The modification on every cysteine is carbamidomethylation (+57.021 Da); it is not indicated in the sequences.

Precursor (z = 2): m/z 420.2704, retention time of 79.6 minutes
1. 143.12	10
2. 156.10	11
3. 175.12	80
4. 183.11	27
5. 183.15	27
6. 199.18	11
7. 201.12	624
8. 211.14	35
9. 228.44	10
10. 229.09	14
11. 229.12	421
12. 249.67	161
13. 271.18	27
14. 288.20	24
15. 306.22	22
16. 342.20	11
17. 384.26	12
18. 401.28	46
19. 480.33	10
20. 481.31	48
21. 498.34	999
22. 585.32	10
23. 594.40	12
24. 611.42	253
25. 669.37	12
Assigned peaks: y1 +R = 175.12, y2 +L = 288.20, y3 +L = 401.28, y4 +P = 498.34, y4++ = 249.67, y5 +L = 611.42, y5++ = 306.22, b2 +DL = 229.12, b3 +L = 342.20, y2-NH3 = 271.18, y3-NH3 = 384.26, y4-H2O = 480.33, y4-NH3 = 481.31, y5-NH3 = 594.40, a2 = 201.12, int LP-CO = 183.15, int LP = 211.14
Possible sequences: {"DLLPLLR": "98%"}
Mods: none; Share of listed intensity explained: 96%; Cleavages seen: 5 of 6; Measured neutral mass: 838.526 Da; Order taken from the database: D1-L2

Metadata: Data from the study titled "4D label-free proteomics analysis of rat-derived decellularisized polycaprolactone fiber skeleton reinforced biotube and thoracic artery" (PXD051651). The sample derives from Rattus norvegicus. The study profiles the proteins in two decellularized rat-derived scaffolds to judge their capacity to induce vascular regeneration as vascular grafts. It compares a decellularized polycaprolactone fiber skeleton reinforced biotube with decellularized thoracic artery using label-free proteomics. Sample details: material: decellularized polycaprolactone fiber reinforced biotube. Digestion enzyme: trypsin. The instrument in this experiment was Orbitrap Fusion; ions were fragmented by HCD.